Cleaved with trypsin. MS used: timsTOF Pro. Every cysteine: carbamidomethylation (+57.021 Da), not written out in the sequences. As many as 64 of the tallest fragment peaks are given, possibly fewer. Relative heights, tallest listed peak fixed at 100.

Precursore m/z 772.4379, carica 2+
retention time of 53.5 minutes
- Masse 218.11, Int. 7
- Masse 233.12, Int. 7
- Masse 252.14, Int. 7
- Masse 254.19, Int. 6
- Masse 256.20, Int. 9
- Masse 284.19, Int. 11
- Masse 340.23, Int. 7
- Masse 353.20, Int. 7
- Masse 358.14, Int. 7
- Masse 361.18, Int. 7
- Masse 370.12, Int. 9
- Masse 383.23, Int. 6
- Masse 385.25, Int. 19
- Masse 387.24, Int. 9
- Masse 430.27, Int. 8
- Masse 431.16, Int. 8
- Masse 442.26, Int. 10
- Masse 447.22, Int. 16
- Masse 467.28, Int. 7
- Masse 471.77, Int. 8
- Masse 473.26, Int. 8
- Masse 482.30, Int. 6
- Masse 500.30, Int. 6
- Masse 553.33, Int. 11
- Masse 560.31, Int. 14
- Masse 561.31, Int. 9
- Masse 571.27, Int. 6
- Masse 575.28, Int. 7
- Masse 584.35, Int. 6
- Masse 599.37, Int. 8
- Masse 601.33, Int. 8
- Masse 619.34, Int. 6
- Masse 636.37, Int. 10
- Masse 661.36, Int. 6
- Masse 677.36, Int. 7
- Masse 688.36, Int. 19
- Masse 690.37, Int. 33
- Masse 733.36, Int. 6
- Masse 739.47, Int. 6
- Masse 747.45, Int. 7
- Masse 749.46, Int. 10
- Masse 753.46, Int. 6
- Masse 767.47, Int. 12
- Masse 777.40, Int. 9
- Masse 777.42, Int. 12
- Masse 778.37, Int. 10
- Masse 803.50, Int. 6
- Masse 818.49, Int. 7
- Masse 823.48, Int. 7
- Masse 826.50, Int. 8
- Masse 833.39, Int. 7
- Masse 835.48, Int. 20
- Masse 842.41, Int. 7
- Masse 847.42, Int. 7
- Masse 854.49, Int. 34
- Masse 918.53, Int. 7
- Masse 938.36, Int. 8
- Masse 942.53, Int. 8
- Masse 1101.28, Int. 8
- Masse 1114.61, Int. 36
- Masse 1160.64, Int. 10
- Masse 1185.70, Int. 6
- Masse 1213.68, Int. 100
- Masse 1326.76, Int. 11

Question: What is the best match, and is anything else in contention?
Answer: LGLTPATISPYVIQA
Probability: 99%
Could also be: none

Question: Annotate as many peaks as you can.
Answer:
m/z 256.20: a3
m/z 284.19: b3
m/z 383.23: internal-LTPA
m/z 385.25: b4
m/z 430.27: y4
m/z 447.22: internal-SPYV
m/z 482.30: b5
m/z 553.33: b6
m/z 636.37: b7-H2O
m/z 690.37: y6
m/z 739.47: a8
m/z 749.46: b8-H2O
m/z 767.47: b8
m/z 777.42: y7
m/z 826.50: a9
m/z 854.49: b9
m/z 1114.61: b11
m/z 1213.68: b12
m/z 1326.76: b13

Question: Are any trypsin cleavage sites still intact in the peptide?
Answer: Zero missed sites.

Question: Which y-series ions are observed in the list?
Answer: y4, y6 and y7.

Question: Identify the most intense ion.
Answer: The peak at m/z 1213.68 is b12: the first 12 residues (LGLTPATISPYV), charge 1+.